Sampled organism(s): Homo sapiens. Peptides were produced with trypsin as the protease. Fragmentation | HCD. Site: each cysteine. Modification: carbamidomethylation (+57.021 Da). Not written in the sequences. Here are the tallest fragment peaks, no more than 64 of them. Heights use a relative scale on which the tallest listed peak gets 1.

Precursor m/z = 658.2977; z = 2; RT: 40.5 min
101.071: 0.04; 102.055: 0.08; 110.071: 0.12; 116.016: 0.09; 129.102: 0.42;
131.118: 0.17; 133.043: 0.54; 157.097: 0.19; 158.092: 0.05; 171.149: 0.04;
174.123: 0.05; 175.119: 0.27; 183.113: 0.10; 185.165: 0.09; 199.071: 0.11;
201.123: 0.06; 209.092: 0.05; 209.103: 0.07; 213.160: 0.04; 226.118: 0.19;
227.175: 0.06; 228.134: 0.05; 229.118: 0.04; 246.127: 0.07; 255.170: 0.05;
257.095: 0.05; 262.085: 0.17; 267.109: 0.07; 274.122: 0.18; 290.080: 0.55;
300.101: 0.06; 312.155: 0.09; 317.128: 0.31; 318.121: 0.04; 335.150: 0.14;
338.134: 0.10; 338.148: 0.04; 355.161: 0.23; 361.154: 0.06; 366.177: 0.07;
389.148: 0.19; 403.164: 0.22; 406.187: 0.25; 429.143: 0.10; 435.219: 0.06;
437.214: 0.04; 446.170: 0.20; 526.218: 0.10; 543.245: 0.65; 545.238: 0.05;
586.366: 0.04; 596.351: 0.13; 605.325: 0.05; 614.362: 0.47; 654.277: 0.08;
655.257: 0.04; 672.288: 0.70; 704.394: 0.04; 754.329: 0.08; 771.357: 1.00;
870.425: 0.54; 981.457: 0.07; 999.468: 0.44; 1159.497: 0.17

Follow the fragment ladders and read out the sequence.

With a charge of 2+, the precursor at m/z 658.2977 amounts to 1314.581 Da as a neutral molecule.

We read the y series from the C-terminus, starting from water plus a proton (19.018):
y1 175.119: +156.101 = R
y2 335.150: +160.031 = C(+57.02)
y3 406.187: +71.037 = A
y4 543.245: +137.058 = H
y5 672.288: +129.043 = E
y6 771.357: +99.069 = V
y7 870.425: +99.068 = V
y8 999.468: +129.043 = E
y9 1159.497: +160.029 = C(+57.02)
MH+ exceeds the last y ion by 156.09, corresponding to maybe R, or G + V; order not shown

In the b series, reading runs from the N-terminus and begins at a proton (1.007):
b ion 157.097: +156.090 = maybe R, or G + V; order not shown
b ion 317.128: +160.031 = C(+57.02)
b ion 446.170: +129.042 = E
b ion 545.238: +99.068 = V

Reading, N- to C-terminus: [156.090]CEVVEHACR (unresolved stretches are given as masses).

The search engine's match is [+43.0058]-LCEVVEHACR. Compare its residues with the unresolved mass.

156.090: [+43.0058]-L, 156.090 by calculation
Calculated mass 1314.581 Da; observed 1314.581 Da.

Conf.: confident
Peaks accounted for: imm. E at 102.055 | imm. H at 110.071 | a1 at 129.102 | imm. C(cam) at 133.043 | b1 at 157.097 | y1-NH3 at 158.092 | y1 at 175.119 | internal-EV-CO at 201.123 | internal-HA at 209.103 | internal-EV at 229.118 | internal-CE-CO at 262.085 | internal-EH at 267.109 | internal-CE at 290.080 | b2 at 317.128 | y2-NH3 at 318.121 | y2 at 335.150 | internal-EHA at 338.148 | internal-VEH at 366.177 | internal-CEV at 389.148 | y3 at 406.187 | internal-VEHA at 437.214 | b3 at 446.170 | y4-NH3 at 526.218 | y4 at 543.245 | b4 at 545.238 | y5-H2O at 654.277 | y5-NH3 at 655.257 | y5 at 672.288 | y6-NH3 at 754.329 | y6 at 771.357 | y7 at 870.425 | y8 at 999.468 | y9 at 1159.497